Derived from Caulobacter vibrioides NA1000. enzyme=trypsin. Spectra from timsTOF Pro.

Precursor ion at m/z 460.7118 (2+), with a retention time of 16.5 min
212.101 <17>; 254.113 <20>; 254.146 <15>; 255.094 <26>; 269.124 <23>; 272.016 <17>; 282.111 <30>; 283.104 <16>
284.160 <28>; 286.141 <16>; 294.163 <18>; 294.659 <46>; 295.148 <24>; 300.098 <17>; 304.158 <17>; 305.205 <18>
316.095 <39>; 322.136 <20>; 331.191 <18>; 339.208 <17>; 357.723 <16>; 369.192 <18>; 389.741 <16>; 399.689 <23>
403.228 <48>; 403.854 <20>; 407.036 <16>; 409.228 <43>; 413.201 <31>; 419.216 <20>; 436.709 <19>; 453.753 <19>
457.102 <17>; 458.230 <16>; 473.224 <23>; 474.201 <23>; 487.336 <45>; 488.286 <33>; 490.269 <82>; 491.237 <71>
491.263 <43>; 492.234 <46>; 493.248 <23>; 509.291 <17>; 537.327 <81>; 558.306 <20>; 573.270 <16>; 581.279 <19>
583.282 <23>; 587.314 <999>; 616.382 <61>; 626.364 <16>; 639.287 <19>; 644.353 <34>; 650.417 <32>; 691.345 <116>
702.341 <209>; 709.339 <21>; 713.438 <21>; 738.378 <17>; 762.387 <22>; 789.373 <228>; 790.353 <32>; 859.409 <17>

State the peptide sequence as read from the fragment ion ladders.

Neutral mass 919.409 Da (precursor m/z 460.7118, 2+).

y series, C-terminal end first, starting from the mass of water plus a proton (19.018):
y2 304.158: +285.140 = a gap that could be E + R, or V + W
y3 403.228: +99.070 = V
y4 490.269: +87.041 = S
y5 587.314: +97.045 = P
y6 702.341: +115.027 = D
y7 789.373: +87.032 = S
Going from the last y ion to the whole peptide (MH+): 131.04 = M

These singly charged ions give only part of the sequence: MSDPSV[285.140 Da].

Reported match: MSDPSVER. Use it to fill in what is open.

285.140 = ER (calculated 285.144)
Its calculated mass is 919.407 Da, and the precursor gives 919.409.

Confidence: 0.99
What each peak is: 587.314 [y5], 789.373 [y7], 702.341 [y6], 490.269 [y4], 403.228 [y3], 316.095 [b3-H2O], 413.201 [int. PSVE], 284.160 [int. PSV], 294.163 [y5²⁺], 304.158 [y2]